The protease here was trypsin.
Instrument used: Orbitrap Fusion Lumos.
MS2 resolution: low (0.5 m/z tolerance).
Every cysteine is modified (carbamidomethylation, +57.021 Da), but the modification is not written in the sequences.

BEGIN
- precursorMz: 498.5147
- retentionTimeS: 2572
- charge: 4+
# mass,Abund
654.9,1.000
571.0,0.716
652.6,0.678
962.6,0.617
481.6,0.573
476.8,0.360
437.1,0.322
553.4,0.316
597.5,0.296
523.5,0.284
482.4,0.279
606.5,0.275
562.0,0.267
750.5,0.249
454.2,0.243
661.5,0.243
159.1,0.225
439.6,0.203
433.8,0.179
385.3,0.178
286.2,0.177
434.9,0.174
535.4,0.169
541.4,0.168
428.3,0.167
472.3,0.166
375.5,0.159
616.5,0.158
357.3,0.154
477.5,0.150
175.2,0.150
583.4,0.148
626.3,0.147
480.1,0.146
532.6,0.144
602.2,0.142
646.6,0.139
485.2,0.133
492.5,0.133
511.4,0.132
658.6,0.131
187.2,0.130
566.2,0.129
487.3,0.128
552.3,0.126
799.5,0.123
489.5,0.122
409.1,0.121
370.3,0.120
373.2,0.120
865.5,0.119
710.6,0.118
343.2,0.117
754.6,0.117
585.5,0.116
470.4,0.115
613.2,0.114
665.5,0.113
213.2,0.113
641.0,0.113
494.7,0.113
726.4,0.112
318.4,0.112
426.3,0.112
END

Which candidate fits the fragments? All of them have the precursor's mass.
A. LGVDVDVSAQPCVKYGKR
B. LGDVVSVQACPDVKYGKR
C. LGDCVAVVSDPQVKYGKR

Answer: B, LGDVVSVQACPDVKYGKR. Counting the matched b and y ions gives 8 for A, 17 for B and 10 for C.

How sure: almost certain
Identified fragments:
y(1): 175.2
b(3): 286.2
a(4): 357.3
b(4): 385.3
y(4): 523.5
y(9)^2+: 562.0
y(10)^2+: 597.5
y(11)^2+: 661.5
y(6): 750.5
y(13)^2+: 754.6
y(7): 865.5
y(8): 962.6